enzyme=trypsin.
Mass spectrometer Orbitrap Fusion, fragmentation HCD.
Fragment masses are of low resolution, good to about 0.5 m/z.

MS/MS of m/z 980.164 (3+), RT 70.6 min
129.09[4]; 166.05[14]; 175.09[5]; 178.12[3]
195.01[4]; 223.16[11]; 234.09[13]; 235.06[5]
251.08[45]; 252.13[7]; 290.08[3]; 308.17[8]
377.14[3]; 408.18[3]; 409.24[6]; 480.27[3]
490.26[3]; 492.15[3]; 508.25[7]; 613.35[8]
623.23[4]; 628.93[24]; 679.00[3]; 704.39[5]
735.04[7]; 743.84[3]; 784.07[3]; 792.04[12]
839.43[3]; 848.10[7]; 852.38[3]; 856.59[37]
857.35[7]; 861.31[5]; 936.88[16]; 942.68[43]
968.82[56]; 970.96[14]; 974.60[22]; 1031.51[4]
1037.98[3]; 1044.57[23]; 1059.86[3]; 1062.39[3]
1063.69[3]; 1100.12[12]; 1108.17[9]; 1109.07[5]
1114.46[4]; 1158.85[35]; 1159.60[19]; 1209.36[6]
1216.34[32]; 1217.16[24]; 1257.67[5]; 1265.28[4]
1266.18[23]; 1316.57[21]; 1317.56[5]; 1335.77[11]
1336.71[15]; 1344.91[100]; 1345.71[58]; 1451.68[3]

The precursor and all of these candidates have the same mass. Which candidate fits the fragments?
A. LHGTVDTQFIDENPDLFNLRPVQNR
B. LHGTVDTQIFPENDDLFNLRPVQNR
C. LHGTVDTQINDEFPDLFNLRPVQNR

A (LHGTVDTQFIDENPDLFNLRPVQNR). b and y ions with a match: 21 for A, 18 for B and 17 for C.

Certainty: 99%
Annotation:
175.09 → y1
223.16 → a2
234.09 → b2-17
251.08 → b2
290.08 → b3-18
308.17 → b3
409.24 → b4
480.27 → a5
508.25 → b5
613.35 → y5
623.23 → b6
628.93 → y10(2+)
679.00 → b12(2+)
735.04 → y12(2+)
792.04 → y13(2+)
852.38 → b8
856.59 → y14(2+)
942.68 → y24(3+)
970.96 → y16(2+)
974.60 → parent-18(3+)
1108.17 → y18(2+)
1158.85 → y19(2+)
1216.34 → y20(2+)
1316.57 → y22(2+) or b23-18(2+)
1335.77 → y23-18(2+)
1344.91 → y23(2+)